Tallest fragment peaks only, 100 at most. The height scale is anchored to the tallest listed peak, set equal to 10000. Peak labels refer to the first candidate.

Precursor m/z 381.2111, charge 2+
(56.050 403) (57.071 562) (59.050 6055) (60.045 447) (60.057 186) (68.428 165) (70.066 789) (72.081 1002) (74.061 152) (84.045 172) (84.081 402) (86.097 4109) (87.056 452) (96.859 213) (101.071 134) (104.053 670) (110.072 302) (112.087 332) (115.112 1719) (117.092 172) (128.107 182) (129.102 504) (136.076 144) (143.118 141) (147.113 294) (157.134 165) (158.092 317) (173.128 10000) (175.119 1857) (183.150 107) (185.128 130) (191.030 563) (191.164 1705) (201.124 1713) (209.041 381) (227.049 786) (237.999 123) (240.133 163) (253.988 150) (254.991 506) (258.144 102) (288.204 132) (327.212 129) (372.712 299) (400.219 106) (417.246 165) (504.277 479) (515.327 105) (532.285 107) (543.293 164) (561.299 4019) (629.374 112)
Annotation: a1 = 60.045; imm E-H2O = 84.045; imm L/I = 86.097; imm R-NH3 = 112.087; y1-NH3 = 158.092; a2 = 173.128; y1 = 175.119; b2 = 201.124; b3-H2O = 240.133; b3 = 258.144; y3-NH3 = 400.219; y3 = 417.246; y4 = 504.277; y5-H2O = 543.293; y5 = 561.299
Interpretation: SLGSLER
Reliability: 98%
Could also be: none found
Modifications: none
Monoisotopic mass: 760.4079 Da
Backbone bonds with an ion: 4 of 6
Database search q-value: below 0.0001
Organism: Pseudomonas aeruginosa
Measured neutral mass: 760.408 Da
Order not fixed by the main ion series: S1-L2, L5-E6

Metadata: Species of origin: Pseudomonas aeruginosa PAO1. The study asks how Pseudomonas aeruginosa changes its proteome when it senses siderophores made by other microbes (xenosiderophores). PAO1 was grown under iron starvation with or without different xenosiderophores, and cell lysates were analysed by shotgun proteomics in biological triplicates. Sample conditions: strain: PAO1; material: cell lysate; medium: iron-starvation medium. The proteins underwent trypsin digestion. The mass spectrometer was Q Exactive.